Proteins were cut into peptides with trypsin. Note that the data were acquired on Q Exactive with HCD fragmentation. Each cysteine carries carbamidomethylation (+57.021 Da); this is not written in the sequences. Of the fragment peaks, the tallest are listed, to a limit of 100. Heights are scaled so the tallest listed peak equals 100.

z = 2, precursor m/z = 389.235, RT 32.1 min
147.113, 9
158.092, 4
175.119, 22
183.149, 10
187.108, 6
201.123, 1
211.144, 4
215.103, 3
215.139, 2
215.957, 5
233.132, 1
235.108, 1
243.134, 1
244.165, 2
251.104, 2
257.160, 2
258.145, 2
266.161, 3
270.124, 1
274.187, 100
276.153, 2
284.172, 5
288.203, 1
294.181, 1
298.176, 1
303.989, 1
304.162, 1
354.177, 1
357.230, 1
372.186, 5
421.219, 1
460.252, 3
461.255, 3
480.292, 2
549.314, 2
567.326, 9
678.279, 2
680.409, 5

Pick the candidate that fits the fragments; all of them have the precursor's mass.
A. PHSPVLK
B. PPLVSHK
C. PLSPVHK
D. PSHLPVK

C
Matched ions (b and y): 2 for A, 3 for B, 7 for C and 2 for D.

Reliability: 0.98
Peaks accounted for: y1 = 147.113, a2 = 183.149, b2 = 211.144, y2-H2O = 266.161, y2 = 284.172, b3 = 298.176, SPVH internal = 421.219, y4 = 480.292, y5-H2O = 549.314, y5 = 567.326, y6 = 680.409